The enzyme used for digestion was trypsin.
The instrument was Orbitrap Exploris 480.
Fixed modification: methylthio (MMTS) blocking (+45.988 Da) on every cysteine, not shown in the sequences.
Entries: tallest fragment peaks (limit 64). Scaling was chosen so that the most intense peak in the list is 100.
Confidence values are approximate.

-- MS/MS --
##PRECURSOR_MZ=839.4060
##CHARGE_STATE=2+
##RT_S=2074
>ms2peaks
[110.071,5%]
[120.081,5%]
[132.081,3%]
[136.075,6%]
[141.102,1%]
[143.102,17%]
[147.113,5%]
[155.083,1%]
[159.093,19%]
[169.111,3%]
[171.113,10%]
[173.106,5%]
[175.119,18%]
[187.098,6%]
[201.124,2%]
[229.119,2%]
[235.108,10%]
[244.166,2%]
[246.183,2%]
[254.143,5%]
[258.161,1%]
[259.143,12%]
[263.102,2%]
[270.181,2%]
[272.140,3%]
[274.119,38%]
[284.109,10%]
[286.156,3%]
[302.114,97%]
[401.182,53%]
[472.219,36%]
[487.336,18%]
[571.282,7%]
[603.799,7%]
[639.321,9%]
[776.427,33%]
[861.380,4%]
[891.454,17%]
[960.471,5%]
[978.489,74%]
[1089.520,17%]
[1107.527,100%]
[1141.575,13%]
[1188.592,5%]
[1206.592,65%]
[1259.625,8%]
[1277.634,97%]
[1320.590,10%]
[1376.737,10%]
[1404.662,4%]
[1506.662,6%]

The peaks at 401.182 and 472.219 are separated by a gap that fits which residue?
The gap amounts to 71.037; the matching residue is alanine (A) at residue mass 71.037.

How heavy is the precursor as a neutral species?
It comes to 1676.797 Da, via (m/z − 1.00728) × 2.

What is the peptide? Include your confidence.
DWVAVESDSSDALKR
Certainty: confident

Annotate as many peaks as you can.
1107.53: y10, 302.11: b2, 1277.63: y12, 978.49: y9, 1206.59: y11, 401.18: b3, 274.12: a2, 472.22: b4, 776.43: y7, 159.09: imm W, 175.12: y1, 487.34: y4, 1089.52: y10-18, 891.45: y8, 171.11: int(VA), 639.32: y12^2, 1259.63: y12-18, 603.80: y11^2, 571.28: b5, 960.47: y9-18, 1188.59: y11-18, 286.16: int(WV), 201.12: int(VE-28), 229.12: int(VE), 270.18: int(VAV), 258.16: int(WV-28)

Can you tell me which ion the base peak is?
m/z 1107.527: y10, the last 10 residues (ESDSSDALKR), charge 1+.

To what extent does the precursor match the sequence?
The calculated m/z equals 839.4076; accordingly, the error equals -1.9 ppm.